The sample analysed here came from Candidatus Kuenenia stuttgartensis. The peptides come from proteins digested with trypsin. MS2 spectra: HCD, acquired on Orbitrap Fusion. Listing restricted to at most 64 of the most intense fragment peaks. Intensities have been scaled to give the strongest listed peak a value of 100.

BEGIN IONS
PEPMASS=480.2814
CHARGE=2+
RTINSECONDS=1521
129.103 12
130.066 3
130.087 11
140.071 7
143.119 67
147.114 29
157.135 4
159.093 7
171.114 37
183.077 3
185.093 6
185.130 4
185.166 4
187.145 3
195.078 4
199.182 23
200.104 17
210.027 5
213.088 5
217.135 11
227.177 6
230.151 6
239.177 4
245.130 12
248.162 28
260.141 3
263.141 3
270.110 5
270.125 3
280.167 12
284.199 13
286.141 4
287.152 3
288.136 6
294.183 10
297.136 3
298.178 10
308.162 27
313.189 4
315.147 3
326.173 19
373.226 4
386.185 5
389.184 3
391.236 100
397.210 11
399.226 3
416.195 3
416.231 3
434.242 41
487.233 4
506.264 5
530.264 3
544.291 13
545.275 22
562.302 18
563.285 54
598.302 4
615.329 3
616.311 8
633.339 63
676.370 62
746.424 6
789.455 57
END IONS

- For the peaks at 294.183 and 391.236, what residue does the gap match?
  A gap of 97.053 fits proline (P), residue mass 97.053.

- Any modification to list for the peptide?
  No modification to report.

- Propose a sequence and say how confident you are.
  * AVIIGDPFK, probability 99%

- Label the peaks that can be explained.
  147.114 [y1]; 294.183 [y2]; 391.236 [y3]; 506.264 [y4]; 563.285 [y5]; 676.370 [y6]; 789.455 [y7]; 171.114 [b2]; 284.199 [b3]; 129.103 [y1-H2O]; 130.087 [y1-NH3]; 373.226 [y3-H2O]; 545.275 [y5-H2O]; 143.119 [a2]; 185.093 [internal DP-CO]; 199.182 [internal II-CO]; 213.088 [internal DP]; 217.135 [internal PF-CO]; 227.177 [internal II]; 245.130 [internal PF]; 270.110 [internal GDP]; 286.141 [internal IGD]; 399.226 [internal IIGD]

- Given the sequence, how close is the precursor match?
  From the calculated m/z, 480.2817, an error of -0.5 ppm follows.

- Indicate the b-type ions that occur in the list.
  b2 and b3.

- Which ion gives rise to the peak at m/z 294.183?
  The signal at m/z 294.183 is annotated y2: the last 2 residues (FK), charge 1+.

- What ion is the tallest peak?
  m/z 391.236 is labelled y3, which refers to the last 3 residues (PFK), charge 1+.